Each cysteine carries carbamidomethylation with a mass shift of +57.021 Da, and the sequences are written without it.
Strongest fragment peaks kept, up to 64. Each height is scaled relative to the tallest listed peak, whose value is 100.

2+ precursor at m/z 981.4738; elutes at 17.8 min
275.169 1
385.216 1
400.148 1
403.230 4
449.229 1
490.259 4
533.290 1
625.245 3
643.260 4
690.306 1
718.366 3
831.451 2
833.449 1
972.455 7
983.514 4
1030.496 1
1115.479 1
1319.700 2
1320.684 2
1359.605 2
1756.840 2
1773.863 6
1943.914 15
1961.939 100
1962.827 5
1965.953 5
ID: TSGNGPEPEYVLDLSQQK, 0.90
Modifications: none
Formula: C84H132N22O32
Theoretical neutral mass: 1960.9378 Da
Intensity explained: 79%
Cleavages seen: 8 of 17
From protein: AsmA-like C-terminal domain-containing protein (Amuc_1639, B2UM15)
Protein positions: 222-239
Protein's organism: Akkermansia muciniphila
Observed mass: 1960.933 Da
Order not fixed by the main ion series: T1-S2, G3-E7, P8-V11, Q17-K18
Assigned peaks: 275.169 (y2), 403.230 (y3), 490.259 (y4), 718.366 (y6), 831.451 (y7), 1319.700 (y11), 1773.863 (y16), 643.260 (b7), 1359.605 (b13), 385.216 (y3-H2O), 1756.840 (y16-NH3), 400.148 (b5-NH3), 625.245 (b7-H2O), 972.455 (precursor-H2O(2+)), 1961.939 (precursor)

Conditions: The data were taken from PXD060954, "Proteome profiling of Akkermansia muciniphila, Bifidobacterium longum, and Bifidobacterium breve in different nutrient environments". In terms of species, the sample is from Akkermansia muciniphila ATCC BAA-835. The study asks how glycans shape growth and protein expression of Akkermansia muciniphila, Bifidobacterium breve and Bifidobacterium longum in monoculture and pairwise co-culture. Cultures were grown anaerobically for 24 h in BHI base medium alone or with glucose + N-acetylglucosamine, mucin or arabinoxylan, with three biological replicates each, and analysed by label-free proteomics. Enzyme used for proteolysis: trypsin. Spectrometer: timsTOF Pro.